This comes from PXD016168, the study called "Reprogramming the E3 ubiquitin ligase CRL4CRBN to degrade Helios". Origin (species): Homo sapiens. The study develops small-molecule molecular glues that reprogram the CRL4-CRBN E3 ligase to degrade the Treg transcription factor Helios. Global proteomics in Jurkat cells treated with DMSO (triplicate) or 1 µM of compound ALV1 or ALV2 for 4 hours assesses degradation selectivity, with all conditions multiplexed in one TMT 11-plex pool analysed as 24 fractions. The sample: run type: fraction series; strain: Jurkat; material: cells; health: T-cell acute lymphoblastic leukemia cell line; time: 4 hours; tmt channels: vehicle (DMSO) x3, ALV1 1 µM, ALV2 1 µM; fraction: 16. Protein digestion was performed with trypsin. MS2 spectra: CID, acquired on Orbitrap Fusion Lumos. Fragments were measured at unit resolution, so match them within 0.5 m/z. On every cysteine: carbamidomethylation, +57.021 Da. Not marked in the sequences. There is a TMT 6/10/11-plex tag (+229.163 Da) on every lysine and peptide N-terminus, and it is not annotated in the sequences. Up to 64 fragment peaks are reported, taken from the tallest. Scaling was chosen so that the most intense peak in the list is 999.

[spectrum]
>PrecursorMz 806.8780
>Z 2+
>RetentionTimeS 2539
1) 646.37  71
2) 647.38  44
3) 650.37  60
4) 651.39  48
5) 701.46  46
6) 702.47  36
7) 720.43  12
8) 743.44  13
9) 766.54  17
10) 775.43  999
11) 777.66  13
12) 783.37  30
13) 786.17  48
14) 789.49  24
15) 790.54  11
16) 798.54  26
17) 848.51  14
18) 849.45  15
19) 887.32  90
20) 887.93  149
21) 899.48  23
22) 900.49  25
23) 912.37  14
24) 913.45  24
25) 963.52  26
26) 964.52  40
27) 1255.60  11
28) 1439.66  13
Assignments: 650.37: y5; 701.46: b5; 848.51: b6 +M[Oxidation]; 963.52: b7 +D
Top candidate: EGGIDM[Oxidation]DAFQER (high, 90%)
Modifications: oxidation on M6; Explained intensity: 8%; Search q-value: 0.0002; Organism: Homo sapiens; Measured neutral mass: 1611.741 Da; Order taken from the database: E1-D5, A8-R12